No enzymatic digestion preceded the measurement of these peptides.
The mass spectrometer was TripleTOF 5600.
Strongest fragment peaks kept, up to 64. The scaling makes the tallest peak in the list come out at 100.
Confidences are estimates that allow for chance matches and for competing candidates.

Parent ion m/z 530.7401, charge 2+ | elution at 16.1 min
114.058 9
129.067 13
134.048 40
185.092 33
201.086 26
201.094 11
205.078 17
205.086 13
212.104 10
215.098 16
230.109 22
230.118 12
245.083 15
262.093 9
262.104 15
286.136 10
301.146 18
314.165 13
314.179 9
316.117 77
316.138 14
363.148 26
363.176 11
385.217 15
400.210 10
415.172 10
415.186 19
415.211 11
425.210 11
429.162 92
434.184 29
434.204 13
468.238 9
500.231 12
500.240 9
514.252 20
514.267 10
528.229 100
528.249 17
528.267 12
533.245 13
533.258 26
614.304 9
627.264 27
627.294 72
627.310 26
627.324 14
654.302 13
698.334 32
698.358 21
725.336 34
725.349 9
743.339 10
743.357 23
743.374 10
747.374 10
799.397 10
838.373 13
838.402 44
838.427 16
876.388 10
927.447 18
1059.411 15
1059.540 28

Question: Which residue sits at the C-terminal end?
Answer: It is aspartate (D).

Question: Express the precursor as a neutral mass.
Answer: It is 1059.466 Da, since (m/z − 1.00728) × 2 gives that value.

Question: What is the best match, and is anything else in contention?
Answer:
- (+42.01)-AAEDVVATGAD (99%)

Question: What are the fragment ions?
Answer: b1 (114.058), int. GA (129.067), y1 (134.048), b2 (185.092), int. AE (201.086), y2 (205.078), int. ATG-H2O (212.104), int. ATG (230.118), y3 (262.104), a3 (286.136), int. ATGA (301.146), int. AED (316.117), y4 (363.148), int. AEDV (415.186), b4 (429.162), y5 (434.184), a5 (500.231), b5 (528.229), y6 (533.258), y7-H2O (614.304), b6 (627.294), b7 (698.334), y8 (747.374), b8 (799.397), b9-H2O (838.402), y9 (876.388), b10 (927.447)

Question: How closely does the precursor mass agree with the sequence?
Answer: Theoretical m/z 530.7433; mass error -6.0 ppm.

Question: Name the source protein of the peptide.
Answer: Membrane-associated progesterone receptor component 1 (PGRMC1, O00264), residues 2 to 12.

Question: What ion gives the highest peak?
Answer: m/z 528.229 represents b5, namely the first 5 residues (AAEDV), charge 1+.